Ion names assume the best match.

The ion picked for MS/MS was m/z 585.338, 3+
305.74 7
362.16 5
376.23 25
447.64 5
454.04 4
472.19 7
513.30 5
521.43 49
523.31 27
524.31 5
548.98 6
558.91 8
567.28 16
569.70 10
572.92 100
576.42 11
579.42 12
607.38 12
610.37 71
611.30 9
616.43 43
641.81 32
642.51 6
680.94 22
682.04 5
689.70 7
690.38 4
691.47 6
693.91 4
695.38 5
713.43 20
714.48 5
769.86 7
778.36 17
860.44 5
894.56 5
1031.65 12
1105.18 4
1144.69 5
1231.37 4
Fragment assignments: b11²⁺ at 572.92, y3 at 610.37, y7²⁺ at 521.43, b12²⁺ at 616.43, y9²⁺ at 641.81, y2 at 523.31, y1 at 376.23, b13-H2O²⁺ at 680.94, b7 at 713.43, y12²⁺ at 778.36, b6-H2O at 567.28, b10 at 1031.65, parent-H2O³⁺ at 579.42, b12-H2O²⁺ at 607.38, y8-H2O²⁺ at 576.42, y3+i at 611.30, y3²⁺ at 305.74, b5 at 472.19, y10²⁺ at 691.47, b11 at 1144.69, y2+i at 524.31, b7-H2O at 695.38, b8 at 860.44, y4²⁺ at 362.16, b7+i at 714.48, y6 at 894.56
Peptide: VVSSVLQFGNISFK(tmt)
Posterior probability: 0.99
PTMs: a TMT 6/10/11-plex tag on K14
Molecular formula: C79[13C]4H133N18[15N]O22
Matched intensity: 87%
Bond coverage: 9 of 13
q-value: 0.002
Source protein: Myosin-10 (MYH10, P35580)
Position in protein: 349-362
Residues whose order the peaks leave open: L6-Q7, G9-N10

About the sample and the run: Species: Homo sapiens. Enzymatic digestion was performed using trypsin. For these measurements the instrument was Orbitrap Fusion and fragmentation was done by CID. Fragment masses are of low resolution, good to about 0.5 m/z.